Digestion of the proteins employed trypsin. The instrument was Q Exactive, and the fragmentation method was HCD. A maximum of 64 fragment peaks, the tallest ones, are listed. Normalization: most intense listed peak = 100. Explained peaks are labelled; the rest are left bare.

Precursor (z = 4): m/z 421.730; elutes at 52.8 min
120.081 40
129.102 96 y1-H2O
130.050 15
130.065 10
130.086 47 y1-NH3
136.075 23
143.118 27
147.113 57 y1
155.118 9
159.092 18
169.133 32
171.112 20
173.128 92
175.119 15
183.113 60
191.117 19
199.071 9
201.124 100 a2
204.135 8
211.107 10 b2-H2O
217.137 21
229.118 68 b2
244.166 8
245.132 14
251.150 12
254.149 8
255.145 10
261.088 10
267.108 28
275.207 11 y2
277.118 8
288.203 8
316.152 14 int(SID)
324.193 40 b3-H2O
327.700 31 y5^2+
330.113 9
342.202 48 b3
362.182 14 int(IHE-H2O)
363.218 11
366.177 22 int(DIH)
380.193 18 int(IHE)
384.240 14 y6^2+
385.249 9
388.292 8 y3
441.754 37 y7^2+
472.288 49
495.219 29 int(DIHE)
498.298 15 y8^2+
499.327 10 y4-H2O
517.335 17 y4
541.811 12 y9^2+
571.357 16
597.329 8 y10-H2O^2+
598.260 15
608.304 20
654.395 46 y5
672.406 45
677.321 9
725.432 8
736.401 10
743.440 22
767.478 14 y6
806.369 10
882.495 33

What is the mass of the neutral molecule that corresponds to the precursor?
From (m/z − 1.00728) × 4 we get 1682.891 Da.

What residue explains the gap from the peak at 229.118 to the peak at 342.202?
A gap of 113.084 fits leucine or isoleucine (L/I), residue mass 113.084.

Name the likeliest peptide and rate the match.
EVLMESIDIHELKK (0.99)

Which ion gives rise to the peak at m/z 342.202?
Peak m/z 342.202 -> b3: the first 3 residues (EVL), charge 1+.

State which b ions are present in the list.
b2 and b3.